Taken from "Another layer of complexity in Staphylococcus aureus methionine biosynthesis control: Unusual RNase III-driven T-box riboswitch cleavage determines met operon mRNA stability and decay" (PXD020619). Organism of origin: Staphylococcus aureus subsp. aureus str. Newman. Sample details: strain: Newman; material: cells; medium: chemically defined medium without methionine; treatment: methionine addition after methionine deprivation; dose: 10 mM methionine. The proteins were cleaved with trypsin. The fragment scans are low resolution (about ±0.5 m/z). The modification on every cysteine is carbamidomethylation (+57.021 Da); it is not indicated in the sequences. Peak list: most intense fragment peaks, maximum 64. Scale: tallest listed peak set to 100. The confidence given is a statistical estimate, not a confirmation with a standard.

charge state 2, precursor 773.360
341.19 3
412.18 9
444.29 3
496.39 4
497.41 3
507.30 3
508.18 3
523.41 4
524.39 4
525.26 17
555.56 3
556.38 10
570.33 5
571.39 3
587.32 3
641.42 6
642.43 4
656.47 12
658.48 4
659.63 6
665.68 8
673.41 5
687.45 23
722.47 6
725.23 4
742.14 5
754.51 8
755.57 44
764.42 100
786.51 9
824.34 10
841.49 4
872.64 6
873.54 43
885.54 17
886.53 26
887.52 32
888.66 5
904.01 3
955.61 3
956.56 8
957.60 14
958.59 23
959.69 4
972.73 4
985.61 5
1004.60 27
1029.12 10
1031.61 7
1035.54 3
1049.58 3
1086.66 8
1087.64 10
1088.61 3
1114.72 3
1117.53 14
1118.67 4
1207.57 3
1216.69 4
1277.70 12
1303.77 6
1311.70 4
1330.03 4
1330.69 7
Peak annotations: 341.19: y(3) +GEK(+8), 556.38: y(5) +SQ, 687.45: y(6) +M, 786.51: y(7) +V, 873.54: y(8) +S, 1004.60: y(9) +M, 1117.53: y(10) +L, 1303.77: y(12) +GE, 673.41: b(6), 412.18: b(4)-17, 525.26: b(5)-17, 656.47: b(6)-17, 841.49: b(8)-18, 1049.58: a(10), 764.42: prec-18^2+, 1118.67: y(10) iso1
Sequence: QNGELMSVMSQGEK(+8)
Conf.: high, 99%
Not ruled out: nothing close
Mods: a heavy SILAC label on K14
Formula: C55[13C]6H104N16[15N]2O24S2
Intensity explained: 44%
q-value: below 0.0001
Taxon: Staphylococcus aureus